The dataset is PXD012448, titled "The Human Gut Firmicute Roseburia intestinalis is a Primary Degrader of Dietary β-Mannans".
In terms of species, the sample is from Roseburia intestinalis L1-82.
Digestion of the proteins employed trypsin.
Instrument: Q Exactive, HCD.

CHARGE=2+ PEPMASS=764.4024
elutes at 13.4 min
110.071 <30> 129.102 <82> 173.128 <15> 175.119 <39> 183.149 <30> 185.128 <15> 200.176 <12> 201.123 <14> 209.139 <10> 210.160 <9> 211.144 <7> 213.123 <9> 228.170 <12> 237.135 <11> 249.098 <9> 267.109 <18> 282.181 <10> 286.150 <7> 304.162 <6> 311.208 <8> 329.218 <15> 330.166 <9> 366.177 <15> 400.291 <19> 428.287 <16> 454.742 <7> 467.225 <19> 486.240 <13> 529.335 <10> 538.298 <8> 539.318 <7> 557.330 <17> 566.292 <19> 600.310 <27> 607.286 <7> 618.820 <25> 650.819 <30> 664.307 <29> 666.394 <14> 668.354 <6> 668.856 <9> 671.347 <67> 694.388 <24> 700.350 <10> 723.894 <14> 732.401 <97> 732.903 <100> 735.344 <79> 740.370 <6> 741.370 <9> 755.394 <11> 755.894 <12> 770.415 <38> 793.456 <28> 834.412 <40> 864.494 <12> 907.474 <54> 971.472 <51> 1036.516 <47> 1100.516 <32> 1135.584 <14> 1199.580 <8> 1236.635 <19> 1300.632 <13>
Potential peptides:
  KVTVEHVAGGVM(ox)ER: 99%
Modified residues: oxidation on M12
Molecular formula: C64H110N20O21S
Error: +1.8 ppm
Matched intensity: 86%
Bonds covered: 11 of 13
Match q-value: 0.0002
Species: Roseburia intestinalis
Residues the ladder does not order: G10-M12
Peaks accounted for: {"110.071": "imm. H", "173.128": "internal VT-28", "175.119": "y1", "200.176": "a2", "201.123": "internal VT", "209.139": "internal HV-28", "210.160": "b2-18", "211.144": "b2-17", "228.170": "b2", "237.135": "internal HV", "249.098": "internal EH-18", "267.109": "internal EH", "286.150": "y2-18", "304.162": "y2", "311.208": "b3-18", "329.218": "b3", "330.166": "internal TVE", "366.177": "internal VEH", "400.291": "a4", "428.287": "b4", "467.225": "internal TVEH", "486.240": "y9^2+", "529.335": "a5", "539.318": "b5-18", "557.330": "b5", "600.310": "y6-64", "607.286": "y5", "618.820": "y12-64^2+", "650.819": "y12^2+", "664.307": "y6", "666.394": "a6", "668.354": "y13-64^2+", "668.856": "y13-64^2+ isotope", "671.347": "y7-64", "694.388": "b6", "700.350": "y13^2+", "732.401": "parent-64^2+", "732.903": "parent-64^2+ isotope", "735.344": "y7", "755.394": "parent-18^2+", "755.894": "parent-17^2+", "770.415": "y8-64", "793.456": "b7", "834.412": "y8", "864.494": "b8", "907.474": "y9-64", "971.472": "y9", "1036.516": "y10-64", "1100.516": "y10", "1135.584": "y11-64", "1199.580": "y11", "1236.635": "y12-64", "1300.632": "y12"}